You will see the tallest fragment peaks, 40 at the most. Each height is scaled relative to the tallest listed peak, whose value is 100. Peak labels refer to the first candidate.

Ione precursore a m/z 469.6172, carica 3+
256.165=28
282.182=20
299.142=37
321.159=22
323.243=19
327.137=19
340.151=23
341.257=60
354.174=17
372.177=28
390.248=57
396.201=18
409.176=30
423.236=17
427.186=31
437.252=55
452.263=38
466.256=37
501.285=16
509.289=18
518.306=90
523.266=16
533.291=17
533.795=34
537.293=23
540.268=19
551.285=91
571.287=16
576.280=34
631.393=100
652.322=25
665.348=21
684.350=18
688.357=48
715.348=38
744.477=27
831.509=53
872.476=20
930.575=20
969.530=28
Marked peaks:
- 282.182: internal PAL
- 323.243: b3-H2O
- 341.257: b3
- 423.236: y3
- 533.291: y4-H2O
- 533.795: y9(2+)
- 688.357: y5
- 872.476: y7
- 969.530: y8
Leading candidate: LKVPPALHQFTR
Estimated confidence: near certain, 99%
Mods: none
Formula: C66H107N19O15
Mass error: +7.4 ppm
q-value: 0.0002
Precursor neutral mass: 1405.830 Da

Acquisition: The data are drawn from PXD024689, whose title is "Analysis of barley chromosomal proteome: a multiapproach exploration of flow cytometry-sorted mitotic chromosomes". Sample species: Hordeum vulgare. Conditions of this sample: strain: Morex. Peptides were generated by digestion with trypsin. The measurements were made on maXis.